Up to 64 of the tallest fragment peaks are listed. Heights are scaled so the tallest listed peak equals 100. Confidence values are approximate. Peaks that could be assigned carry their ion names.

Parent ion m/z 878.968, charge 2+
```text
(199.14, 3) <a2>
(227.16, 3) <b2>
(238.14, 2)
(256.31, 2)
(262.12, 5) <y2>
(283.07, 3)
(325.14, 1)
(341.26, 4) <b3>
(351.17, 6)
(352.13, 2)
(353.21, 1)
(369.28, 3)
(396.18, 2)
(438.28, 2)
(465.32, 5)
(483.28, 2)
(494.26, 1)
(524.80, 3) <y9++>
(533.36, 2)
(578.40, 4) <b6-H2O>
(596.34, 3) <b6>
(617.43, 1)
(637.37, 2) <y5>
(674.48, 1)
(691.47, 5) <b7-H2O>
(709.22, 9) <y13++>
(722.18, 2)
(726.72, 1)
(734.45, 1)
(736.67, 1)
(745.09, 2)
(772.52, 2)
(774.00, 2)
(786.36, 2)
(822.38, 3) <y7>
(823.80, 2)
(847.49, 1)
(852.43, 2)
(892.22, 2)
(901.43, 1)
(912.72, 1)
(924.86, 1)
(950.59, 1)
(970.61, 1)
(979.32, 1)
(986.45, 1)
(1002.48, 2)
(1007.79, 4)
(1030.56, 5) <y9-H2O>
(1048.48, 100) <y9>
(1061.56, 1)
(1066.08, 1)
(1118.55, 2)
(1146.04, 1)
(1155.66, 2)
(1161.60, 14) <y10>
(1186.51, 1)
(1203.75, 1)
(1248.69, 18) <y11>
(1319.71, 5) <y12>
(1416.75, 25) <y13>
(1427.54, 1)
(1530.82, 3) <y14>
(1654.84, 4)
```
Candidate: ILNPASIPEGQFIDSR
Match confidence: 0.99
Modifications: none | Explained intensity: 72% | Cleavages seen: 9 of 15 | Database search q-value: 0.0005 | Protein: Myosin-6 (LOC110087834, A0ABM5EJ37) | Residues: 726-741 | Order taken from the database: P8-E9, G10-Q11, F12-D14, S15-R16

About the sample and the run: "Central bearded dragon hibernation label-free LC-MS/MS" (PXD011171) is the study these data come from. The sample material stems from Pogona vitticeps. Enzyme used for proteolysis: trypsin. Which instrument? Orbitrap Fusion Lumos. Low-resolution MS/MS; allow 0.5 m/z on fragment masses.